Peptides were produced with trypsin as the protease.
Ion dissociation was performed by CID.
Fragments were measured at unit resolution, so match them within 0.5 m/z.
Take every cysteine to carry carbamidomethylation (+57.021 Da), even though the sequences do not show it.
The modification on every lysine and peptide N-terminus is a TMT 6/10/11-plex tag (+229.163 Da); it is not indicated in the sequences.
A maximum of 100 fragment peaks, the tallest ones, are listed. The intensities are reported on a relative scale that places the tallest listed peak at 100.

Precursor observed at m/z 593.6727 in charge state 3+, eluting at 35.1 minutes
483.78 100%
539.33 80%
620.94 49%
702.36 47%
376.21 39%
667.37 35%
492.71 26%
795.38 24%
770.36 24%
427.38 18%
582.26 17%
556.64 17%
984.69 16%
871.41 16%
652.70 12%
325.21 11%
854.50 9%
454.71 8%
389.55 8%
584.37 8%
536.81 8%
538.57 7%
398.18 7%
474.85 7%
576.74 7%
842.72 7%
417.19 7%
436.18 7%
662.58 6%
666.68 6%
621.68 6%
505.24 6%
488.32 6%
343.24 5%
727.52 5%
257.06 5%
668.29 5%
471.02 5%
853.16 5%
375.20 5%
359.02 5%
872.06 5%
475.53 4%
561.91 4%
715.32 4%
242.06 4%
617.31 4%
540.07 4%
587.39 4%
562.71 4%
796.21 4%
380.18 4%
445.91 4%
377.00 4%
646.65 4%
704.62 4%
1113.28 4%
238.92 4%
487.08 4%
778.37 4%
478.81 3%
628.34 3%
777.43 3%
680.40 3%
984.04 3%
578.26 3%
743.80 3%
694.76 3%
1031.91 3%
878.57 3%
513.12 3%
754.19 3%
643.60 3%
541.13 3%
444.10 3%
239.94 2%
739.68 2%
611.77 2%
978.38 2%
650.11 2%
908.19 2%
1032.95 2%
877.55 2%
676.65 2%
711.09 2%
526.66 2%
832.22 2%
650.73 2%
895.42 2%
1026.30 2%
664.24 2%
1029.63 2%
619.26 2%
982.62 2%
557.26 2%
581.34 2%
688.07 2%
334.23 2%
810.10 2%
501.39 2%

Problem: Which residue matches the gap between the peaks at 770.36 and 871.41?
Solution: The observed gap, 101.05, agrees with the residue mass of threonine (T), 101.05.

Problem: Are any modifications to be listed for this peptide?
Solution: Modifications to report: none.

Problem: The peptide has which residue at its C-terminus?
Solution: Lysine, K.

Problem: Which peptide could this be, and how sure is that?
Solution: EQPSVTLQQYK (0.99)

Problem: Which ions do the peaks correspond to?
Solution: b7-H2O++ at 483.78; y2 at 539.33; b9++ at 620.94; b10++ at 702.36; y1 at 376.21; y3 at 667.37; b7++ at 492.71; y4 at 795.38; b5 at 770.36; b6-H2O++ at 427.38; b8++ at 556.64; b7 at 984.69; b6 at 871.41; y5++ at 454.71; b3 at 584.37; y6++ at 505.24; y3 isotope at 668.29; y4 isotope at 796.21; y4-NH3 at 778.37; y4-H2O at 777.43

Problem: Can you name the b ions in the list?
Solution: b3, b5, b6, b7, b8, b9 and b10.

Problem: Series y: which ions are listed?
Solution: y1, y2, y3, y4, y5 and y6.